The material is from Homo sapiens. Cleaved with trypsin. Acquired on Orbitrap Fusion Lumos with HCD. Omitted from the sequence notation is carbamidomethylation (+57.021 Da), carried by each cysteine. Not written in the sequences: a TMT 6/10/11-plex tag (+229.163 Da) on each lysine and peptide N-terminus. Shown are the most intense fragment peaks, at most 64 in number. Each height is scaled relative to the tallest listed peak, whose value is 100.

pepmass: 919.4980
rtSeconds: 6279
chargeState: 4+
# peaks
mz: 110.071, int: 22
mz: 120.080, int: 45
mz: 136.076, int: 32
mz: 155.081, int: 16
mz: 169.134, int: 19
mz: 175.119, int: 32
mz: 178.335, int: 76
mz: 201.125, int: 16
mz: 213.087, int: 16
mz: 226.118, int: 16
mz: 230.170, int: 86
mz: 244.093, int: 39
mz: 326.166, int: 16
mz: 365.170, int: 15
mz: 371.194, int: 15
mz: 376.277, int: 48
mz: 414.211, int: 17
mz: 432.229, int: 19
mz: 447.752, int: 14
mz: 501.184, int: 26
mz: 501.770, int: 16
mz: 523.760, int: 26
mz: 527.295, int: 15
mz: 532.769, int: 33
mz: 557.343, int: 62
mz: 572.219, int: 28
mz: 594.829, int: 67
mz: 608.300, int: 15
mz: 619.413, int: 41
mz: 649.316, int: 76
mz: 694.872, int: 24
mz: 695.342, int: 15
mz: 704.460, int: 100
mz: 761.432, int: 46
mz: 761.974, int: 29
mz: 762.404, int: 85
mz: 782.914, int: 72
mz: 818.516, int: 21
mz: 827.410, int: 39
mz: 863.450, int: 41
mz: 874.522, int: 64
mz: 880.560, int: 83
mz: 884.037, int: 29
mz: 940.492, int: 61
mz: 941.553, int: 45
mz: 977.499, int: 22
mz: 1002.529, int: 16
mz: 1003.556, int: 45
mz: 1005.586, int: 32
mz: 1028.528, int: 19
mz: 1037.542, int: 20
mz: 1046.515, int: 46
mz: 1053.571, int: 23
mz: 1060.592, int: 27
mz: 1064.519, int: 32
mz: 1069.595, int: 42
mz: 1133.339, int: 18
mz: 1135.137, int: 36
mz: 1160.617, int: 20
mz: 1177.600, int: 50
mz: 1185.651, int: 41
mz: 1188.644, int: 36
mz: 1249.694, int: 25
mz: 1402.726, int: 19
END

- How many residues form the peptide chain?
  Residue count: 29.

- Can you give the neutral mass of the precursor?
  It comes to 3673.963 Da, via (m/z − 1.00728) × 4.

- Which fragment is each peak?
  - 175.119: y1 +R
- 557.343: y5
- 880.560: y8 +PLL
- 619.413: y9++ +K
- 704.460: y11++ +GL
- 761.974: y12++ +D
- 818.516: y13++ +I
- 884.037: y14++ +M
- 941.553: y15++ +D
- 1005.586: y16++ +Q
- 1069.595: y17++ +Q
- 1135.137: y18++ +M
- 1185.651: y19++ +T
- 1249.694: y20++ +Q
- 649.316: b4
- 762.404: b5 +I
- 863.450: b6 +T
- 977.499: b7 +N
- 1064.519: b8 +S
- 1177.600: b9 +L
- 1060.592: y17-H2O++
- 1046.515: b8-H2O
- 244.093: internal-QD
- 230.170: intact tag

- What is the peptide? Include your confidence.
  CSTAITNSLQTMQQDMIDGLKPLLPVSVR
Chance of being right: 99%
Other contenders: none

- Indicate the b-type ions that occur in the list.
  b4, b5, b6, b7, b8 and b9.

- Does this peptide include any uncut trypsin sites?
  Missed sites: 0.

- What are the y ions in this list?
  y1, y5, y8, y9, y11, y12, y13, y14, y15, y16, y17, y18, y19 and y20.